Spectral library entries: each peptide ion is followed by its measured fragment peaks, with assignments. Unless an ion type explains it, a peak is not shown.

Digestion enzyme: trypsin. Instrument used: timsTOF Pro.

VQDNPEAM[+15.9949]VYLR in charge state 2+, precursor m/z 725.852
288.200;27 y2,
343.162;25 b3,
451.264;26 y3,
488.745;9 y8-H2O++,
544.247;10 PEAM[+15.9949]V internal,
550.335;14 y4,
697.372;18 y5,
768.413;17 y6,
897.449;36 y7,
901.372;15 b8,
930.507;12 y8-CH4SO,
994.498;100 y8,
1159.577;9 y10-CH4SO,
1223.568;44 y10,
1333.611;31 y11-H2O,
1450.691;58 prec
Confidence in the match: 0.99

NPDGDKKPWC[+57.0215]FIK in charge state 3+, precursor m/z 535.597
244.128;5 DK internal,
284.136;13 PW internal,
354.248;7 KKP internal,
407.262;10 y3,
412.231;7 KPW internal,
425.712;13 y6++,
429.242;6 GDKK internal,
444.170;25 PWC[+57.0215] internal,
482.149;7 b5-NH3,
499.179;7 b5,
553.813;10 y8++,
567.296;30 y4,
591.237;23 PWC[+57.0215]F internal,
610.250;9 b6-NH3,
688.331;11 y11-H2O++,
697.344;37 y11++,
697.845;44 y11++ isotope,
704.314;9 PWC[+57.0215]FI internal,
737.375;6 y12-NH3++,
753.370;36 y5,
850.425;100 y6,
978.517;7 y7,
1278.659;38 y10,
1490.744;51 y12
Confidence in the match: 0.99